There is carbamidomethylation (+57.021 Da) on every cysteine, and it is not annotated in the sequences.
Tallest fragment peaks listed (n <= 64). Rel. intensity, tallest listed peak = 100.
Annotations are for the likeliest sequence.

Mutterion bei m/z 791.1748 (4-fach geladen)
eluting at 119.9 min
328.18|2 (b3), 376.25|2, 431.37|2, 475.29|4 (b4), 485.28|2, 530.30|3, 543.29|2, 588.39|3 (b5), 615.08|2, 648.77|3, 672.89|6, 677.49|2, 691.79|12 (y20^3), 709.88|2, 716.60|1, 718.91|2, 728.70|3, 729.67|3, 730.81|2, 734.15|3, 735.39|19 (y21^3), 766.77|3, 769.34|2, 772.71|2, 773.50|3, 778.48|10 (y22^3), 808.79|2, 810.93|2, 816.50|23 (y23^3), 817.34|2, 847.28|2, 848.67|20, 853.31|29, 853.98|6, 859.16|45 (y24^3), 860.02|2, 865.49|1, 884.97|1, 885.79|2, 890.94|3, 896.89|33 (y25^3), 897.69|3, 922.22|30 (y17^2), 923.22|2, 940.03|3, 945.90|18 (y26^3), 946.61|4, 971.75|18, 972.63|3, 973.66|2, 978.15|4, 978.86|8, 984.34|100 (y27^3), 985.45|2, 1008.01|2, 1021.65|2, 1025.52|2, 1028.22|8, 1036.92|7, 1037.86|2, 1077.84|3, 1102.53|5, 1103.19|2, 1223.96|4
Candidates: {"VIDFLQNEMGATNIRFPETSGIGIKPVSK": "secure, 99%"}
Chemical formula: C141H229N37O43S
Precursor error: +3.5 ppm
Explained intensity: 59%
Bonds covered: 9 of 28
Organism: Staphylococcus aureus
Measured neutral mass: 3160.670 Da
Order not fixed by the main ion series: V1-I2, G10-T12, N13-K29

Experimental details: Taxonomy: Staphylococcus aureus subsp. aureus str. Newman. Protease for the digest: trypsin. The fragmentation method was CID. Fragment tolerance: 0.5 m/z.